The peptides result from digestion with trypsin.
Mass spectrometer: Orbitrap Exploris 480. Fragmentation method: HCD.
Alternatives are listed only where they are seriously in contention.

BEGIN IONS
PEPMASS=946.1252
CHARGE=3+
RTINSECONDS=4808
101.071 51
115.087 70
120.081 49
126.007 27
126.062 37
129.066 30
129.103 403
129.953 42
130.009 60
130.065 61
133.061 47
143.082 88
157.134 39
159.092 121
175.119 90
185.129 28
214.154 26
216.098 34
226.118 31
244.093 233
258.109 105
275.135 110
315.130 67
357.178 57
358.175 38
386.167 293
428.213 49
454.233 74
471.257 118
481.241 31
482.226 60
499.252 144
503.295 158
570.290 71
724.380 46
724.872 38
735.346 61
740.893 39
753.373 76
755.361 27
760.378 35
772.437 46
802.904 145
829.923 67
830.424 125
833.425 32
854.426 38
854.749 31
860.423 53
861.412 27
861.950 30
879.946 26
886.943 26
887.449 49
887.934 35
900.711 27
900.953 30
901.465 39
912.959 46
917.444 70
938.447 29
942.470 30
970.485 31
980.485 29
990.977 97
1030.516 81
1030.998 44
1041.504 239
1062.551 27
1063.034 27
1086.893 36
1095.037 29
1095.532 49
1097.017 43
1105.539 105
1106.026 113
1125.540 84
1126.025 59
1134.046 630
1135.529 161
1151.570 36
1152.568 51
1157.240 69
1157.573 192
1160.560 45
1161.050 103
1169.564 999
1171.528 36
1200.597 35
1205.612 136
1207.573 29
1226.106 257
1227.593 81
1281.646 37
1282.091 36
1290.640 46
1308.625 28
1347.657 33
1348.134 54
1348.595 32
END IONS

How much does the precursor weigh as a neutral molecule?
2835.354 Da, which is the difference m/z − 1.00728 multiplied by 3.

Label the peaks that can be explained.
101.071 is immonium Q, 115.087 is a2, 120.081 is immonium F, 129.066 is AG internal, 143.082 is b2, 157.134 is IA-CO internal, 175.119 is y1, 185.129 is IA internal, 216.098 is DQ-CO internal, 244.093 is DQ internal, 258.109 is b3, 315.130 is ADQ internal, 357.178 is DQI internal, 358.175 is a4, 386.167 is b4, 428.213 is ADQI internal, 471.257 is a5, 481.241 is b5-H2O, 482.226 is b5-NH3, 499.252 is b5, 570.290 is b6, 724.872 is y12++, 753.373 is y13++, 755.361 is b8, 772.437 is y7, 802.904 is y14++, 860.423 is y15++, 901.465 is y8, 917.444 is y16++, 990.977 is y17++, 1030.516 is y9, 1041.504 is y18++, 1097.017 is y19-NH3++, 1105.539 is y19++, 1125.540 is y20-NH3++, 1134.046 is y20++, 1160.560 is b22++, 1161.050 is y21-NH3++, 1169.564 is y21++, 1226.106 is y22++, 1347.657 is y24++

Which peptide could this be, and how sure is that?
AADQIAGQTFNDVGRFDEEGVVNVER
How sure: confident